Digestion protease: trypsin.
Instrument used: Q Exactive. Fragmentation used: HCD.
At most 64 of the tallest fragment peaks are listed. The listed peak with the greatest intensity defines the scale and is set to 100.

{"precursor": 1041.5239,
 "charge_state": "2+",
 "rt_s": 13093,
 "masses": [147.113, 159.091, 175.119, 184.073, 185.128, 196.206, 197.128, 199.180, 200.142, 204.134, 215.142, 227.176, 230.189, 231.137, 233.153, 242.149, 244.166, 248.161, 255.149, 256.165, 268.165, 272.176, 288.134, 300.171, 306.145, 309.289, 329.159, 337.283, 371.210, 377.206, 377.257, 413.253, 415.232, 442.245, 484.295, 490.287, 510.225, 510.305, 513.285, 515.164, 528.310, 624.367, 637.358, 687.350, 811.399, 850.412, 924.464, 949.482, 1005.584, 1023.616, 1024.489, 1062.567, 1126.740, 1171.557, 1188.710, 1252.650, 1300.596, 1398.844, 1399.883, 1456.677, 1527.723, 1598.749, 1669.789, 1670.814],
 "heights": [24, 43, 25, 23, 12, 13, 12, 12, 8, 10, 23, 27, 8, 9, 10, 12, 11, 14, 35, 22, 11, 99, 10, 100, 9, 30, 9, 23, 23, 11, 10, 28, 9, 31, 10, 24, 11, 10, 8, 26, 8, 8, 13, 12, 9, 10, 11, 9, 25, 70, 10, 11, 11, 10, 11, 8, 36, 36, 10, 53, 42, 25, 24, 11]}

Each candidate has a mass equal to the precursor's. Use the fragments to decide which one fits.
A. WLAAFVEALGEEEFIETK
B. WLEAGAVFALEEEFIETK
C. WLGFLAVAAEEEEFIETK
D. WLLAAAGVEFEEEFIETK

The peptide is WLLAAAGVEFEEEFIETK (D). The number of matched b and y ions is 9 for A, 7 for B, 7 for C and 15 for D.

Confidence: 99%
Explained peaks:
147.113,y1
159.091,imm(W)
185.128,internal-LA
199.180,internal-LL-CO
227.176,internal-LL
231.137,y2-NH3
248.161,y2
256.165,internal-LAA
272.176,a2
300.171,b2
377.206,y3
413.253,b3
484.295,b4
490.287,y4
637.358,y5
1024.489,y8
1171.557,y9
1300.596,y10
1456.677,y12
1527.723,y13
1598.749,y14
1669.789,y15